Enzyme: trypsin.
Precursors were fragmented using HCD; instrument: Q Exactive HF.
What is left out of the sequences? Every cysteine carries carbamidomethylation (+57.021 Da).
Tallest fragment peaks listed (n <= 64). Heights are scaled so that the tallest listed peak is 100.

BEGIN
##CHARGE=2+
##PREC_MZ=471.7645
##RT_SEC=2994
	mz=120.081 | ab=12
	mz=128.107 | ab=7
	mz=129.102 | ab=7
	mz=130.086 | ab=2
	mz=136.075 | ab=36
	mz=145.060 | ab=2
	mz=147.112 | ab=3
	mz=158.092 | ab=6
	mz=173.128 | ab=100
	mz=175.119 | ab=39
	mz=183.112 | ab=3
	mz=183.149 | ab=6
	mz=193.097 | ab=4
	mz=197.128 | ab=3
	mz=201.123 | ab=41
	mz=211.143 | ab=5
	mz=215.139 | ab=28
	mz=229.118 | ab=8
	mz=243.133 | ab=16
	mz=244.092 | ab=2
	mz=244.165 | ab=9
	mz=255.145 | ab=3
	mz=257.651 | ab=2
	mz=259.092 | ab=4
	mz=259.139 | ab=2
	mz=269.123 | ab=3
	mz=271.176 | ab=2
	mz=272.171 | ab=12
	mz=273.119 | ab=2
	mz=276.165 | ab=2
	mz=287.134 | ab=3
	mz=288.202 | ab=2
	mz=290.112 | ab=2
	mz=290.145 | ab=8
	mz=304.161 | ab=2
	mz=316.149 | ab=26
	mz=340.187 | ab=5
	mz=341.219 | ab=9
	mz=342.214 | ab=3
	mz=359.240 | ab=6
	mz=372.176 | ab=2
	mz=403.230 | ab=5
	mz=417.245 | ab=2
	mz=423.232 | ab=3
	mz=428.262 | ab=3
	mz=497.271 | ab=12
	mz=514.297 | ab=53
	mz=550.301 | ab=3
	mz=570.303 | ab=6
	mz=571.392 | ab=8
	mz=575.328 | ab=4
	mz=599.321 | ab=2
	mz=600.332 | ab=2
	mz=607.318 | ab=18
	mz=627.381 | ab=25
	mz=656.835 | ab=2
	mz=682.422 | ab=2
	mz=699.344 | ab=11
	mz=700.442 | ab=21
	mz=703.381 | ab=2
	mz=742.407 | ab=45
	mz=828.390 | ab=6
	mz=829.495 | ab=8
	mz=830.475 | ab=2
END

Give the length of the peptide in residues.
8 residues long.

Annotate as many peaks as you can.
175.12 [y1+ +R] | 304.16 [y2+ +E] | 417.25 [y3+ +L] | 514.30 [y4+ +P] | 257.65 [y4++] | 627.38 [y5+ +I] | 742.41 [y6+ +D] | 201.12 [b2+ +SI] | 316.15 [b3+ +D] | 158.09 [y1-NH3+] | 287.13 [y2-NH3+] | 497.27 [y4-NH3+] | 183.11 [b2-H2O+] | 173.13 [a2+] | 183.15 [int IP-CO] | 211.14 [int IP] | 215.14 [int LE-CO] | 229.12 [int ID] | 243.13 [int LE] | 340.19 [int PLE]

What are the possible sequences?
SIDIPLER
Reliability: near certain
Could also be: none